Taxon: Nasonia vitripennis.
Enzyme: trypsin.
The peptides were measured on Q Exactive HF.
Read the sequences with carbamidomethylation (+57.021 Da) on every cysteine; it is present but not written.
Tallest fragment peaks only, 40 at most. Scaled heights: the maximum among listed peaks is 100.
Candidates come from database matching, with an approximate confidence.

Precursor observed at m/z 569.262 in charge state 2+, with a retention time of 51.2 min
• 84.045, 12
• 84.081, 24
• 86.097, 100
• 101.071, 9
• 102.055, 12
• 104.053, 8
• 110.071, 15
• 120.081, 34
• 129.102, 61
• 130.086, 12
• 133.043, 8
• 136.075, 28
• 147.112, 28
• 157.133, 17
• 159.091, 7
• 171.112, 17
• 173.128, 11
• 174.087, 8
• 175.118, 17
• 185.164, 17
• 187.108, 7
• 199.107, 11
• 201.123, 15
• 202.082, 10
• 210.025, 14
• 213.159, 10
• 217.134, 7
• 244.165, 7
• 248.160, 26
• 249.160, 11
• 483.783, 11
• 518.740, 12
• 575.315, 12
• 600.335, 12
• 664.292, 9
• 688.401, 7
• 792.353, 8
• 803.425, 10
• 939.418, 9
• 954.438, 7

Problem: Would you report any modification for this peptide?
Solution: No reportable modification.

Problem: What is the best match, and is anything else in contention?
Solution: TPFQWDDTK
Match confidence: 99%

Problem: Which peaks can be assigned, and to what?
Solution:
ion	m/z
imm Q-NH3	84.045
imm K-NH3	84.081
imm Q	101.071
imm F	120.081
y1-H2O	129.102
y1-NH3	130.086
y1	147.112
imm W	159.091
a2	171.112
b2	199.107
y2	248.160
y8^2	518.740
y5	664.292
y6	792.353
y7	939.418